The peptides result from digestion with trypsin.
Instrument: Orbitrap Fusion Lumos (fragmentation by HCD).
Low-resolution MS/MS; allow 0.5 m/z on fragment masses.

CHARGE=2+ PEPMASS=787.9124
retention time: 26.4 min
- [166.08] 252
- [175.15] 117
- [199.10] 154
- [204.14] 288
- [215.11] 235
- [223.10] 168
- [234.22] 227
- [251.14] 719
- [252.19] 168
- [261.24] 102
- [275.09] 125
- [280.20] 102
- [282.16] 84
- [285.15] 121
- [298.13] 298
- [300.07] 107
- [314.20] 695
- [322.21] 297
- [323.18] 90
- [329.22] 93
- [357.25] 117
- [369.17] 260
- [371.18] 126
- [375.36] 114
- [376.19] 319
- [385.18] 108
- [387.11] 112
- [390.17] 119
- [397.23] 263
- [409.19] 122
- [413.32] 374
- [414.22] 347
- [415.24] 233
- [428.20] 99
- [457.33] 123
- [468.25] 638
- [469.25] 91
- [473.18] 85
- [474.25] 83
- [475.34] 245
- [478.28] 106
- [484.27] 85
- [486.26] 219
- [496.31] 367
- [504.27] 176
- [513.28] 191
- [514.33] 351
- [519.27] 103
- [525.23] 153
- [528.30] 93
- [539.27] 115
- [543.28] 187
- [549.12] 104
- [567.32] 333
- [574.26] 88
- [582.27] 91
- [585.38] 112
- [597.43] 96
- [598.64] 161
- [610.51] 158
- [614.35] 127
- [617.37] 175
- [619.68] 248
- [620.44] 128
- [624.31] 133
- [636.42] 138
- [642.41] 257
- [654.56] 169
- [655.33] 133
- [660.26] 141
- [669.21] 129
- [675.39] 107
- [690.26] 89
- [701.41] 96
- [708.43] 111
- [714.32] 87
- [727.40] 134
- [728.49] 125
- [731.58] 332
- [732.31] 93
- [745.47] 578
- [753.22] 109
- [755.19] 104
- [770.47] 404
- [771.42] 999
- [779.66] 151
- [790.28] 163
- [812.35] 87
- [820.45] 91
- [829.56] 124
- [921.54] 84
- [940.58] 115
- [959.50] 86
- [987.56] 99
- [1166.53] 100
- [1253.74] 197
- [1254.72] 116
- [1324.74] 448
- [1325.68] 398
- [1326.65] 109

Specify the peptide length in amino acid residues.
Length: 16 residues.

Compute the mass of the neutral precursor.
1573.810 Da, calculated as (m/z − 1.00728) × 2.

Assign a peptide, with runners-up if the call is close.
IHASSGTTGKPTVVGY, probability 0.98

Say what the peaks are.
- 820.45: y8
- 921.54: y9
- 1166.53: y12
- 1253.74: y13
- 1324.74: y14
- 731.58: y15++
- 251.14: b2
- 322.21: b3
- 409.19: b4
- 496.31: b5
- 812.35: b9
- 940.58: b10
- 617.37: y6-H2O
- 745.47: y7-H2O
- 478.28: b5-H2O
- 636.42: b7-H2O
- 223.10: a2
- 468.25: a5
- 525.23: a6
- 1254.72: y13 isotope
- 1325.68: y14 isotope